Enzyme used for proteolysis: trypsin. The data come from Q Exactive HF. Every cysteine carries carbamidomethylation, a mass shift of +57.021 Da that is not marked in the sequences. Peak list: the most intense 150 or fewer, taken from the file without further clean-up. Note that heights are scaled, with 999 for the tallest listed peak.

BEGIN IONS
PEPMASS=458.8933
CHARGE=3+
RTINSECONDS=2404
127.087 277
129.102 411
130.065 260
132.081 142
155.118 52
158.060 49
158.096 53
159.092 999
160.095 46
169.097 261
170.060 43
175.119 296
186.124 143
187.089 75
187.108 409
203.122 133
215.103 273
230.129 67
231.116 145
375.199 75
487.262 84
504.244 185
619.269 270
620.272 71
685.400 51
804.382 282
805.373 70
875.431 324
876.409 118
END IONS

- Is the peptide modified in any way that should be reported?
  No modifications to list.

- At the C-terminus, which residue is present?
  It is arginine (R).

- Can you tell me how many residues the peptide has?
  It has 12 residues.

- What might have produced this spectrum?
  VDVWAGKDEAER (confidence 0.99)

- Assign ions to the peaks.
  159.092 (Imm-W), 187.108 (a2), 875.431 (y8), 175.119 (y1), 804.382 (y7), 215.103 (b2), 619.269 (y5), 504.244 (y4), 186.124 (internal-GK), 375.199 (y3), 620.272 (y5 isotope), 158.096 (y1-NH3), 160.095 (Imm-W isotope)

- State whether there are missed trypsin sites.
  The count is 1, after K7.

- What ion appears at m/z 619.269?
  The signal at m/z 619.269 is annotated y5: the last 5 residues (DEAER), charge 1+.

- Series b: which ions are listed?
  b2.